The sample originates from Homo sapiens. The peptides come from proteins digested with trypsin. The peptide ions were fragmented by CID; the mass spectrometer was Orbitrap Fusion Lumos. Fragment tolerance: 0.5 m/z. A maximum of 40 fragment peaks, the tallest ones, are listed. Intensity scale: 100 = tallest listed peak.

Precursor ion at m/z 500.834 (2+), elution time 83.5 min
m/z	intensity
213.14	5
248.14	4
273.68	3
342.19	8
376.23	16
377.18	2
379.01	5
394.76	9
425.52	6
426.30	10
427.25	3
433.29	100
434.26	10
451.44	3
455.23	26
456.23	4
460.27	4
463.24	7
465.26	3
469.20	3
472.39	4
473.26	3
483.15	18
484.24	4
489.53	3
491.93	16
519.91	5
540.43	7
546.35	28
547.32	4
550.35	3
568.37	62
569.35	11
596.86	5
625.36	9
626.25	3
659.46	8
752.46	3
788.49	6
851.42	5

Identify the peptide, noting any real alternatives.
- VLEILGK(tmt), probability 99%

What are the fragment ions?
213.14 b2, 342.19 b3, 376.23 y1, 377.18 y1 iso1, 394.76 y5^2, 433.29 y2, 434.26 y2 iso1, 451.44 y6^2, 455.23 b4, 456.23 b4 iso1, 491.93 precursor-18^2, 546.35 y3, 547.32 y3 iso1, 550.35 b5-18, 568.37 b5, 569.35 b5 iso1, 625.36 b6, 626.25 b6 iso1, 659.46 y4, 788.49 y5

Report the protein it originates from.
Nicotinamide phosphoribosyltransferase (NAMPT, P43490), residues 324 to 330.

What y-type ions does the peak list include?
y1, y2, y3, y4, y5 and y6.

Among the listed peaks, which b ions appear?
b2, b3, b4, b5 and b6.